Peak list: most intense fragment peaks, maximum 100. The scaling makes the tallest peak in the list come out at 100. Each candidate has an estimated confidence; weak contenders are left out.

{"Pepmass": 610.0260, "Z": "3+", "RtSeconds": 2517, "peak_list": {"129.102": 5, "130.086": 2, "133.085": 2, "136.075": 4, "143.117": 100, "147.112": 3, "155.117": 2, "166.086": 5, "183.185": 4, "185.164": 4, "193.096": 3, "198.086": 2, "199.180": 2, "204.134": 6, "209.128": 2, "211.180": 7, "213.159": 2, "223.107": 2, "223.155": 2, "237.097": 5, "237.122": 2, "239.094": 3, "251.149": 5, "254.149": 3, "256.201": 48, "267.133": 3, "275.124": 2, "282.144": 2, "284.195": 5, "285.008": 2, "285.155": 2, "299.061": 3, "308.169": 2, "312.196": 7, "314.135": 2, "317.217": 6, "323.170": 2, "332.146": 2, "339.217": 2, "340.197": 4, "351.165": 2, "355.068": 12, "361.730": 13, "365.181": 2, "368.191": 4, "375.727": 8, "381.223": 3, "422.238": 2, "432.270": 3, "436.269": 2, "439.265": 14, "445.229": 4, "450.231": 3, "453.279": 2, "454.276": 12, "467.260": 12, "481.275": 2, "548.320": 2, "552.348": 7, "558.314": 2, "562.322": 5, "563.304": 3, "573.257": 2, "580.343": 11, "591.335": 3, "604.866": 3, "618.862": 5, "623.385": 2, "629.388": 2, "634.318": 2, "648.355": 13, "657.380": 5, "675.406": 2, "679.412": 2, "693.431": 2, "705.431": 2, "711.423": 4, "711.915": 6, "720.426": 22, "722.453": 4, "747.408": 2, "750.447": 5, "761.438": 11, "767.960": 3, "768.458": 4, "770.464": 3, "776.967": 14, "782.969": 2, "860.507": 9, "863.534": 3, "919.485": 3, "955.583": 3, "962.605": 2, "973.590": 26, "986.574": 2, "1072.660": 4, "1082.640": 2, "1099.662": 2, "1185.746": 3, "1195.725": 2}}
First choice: (+57.02)-VPADIRLTSIKSTTLR (very weak) or SVILGPSLSLGNISGVSVK isolated at M+1 (very weak)
Another sequence also explains some of the peaks.
Assignments, taking the likeliest candidate: 129.10 a1, 254.15 b2, 453.28 y8(2+), 562.32 b10(2+), 629.39 y11-H2O(2+), 705.43 y6, 711.42 b13-H2O(2+), 711.92 b13-NH3(2+), 720.43 b13(2+)

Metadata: Experimental condition: material: lung. The enzyme used for digestion was trypsin. Frag. method: HCD.